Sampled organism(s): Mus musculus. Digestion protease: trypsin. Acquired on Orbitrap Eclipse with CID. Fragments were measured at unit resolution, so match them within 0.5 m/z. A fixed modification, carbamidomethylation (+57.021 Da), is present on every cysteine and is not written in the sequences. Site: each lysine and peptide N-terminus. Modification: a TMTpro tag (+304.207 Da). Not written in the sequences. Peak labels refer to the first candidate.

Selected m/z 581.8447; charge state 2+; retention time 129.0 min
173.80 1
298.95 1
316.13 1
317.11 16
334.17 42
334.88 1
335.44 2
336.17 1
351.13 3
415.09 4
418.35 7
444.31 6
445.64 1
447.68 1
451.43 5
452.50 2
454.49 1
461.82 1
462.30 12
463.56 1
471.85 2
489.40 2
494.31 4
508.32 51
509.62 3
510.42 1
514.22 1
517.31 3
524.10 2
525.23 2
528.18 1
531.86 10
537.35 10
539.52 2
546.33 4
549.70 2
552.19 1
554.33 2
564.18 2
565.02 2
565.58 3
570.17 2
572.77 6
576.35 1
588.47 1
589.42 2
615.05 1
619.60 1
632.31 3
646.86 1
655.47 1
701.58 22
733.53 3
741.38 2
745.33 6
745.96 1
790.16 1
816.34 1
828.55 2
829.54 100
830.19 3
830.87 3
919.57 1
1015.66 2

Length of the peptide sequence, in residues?
Length: 7 residues.

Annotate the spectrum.
y2 +WE 334.17, y3 +Q 462.30, y5 +GI 632.31, y6 +L 745.33, b1 +L 418.35, b4 +LGI 701.58, b5 +Q 829.54, b6 +W 1015.66, y2-NH3 317.11, y3-H2O 444.31

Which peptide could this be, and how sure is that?
LLGIQWE (prob. 99%)

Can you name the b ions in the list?
b1, b4, b5 and b6.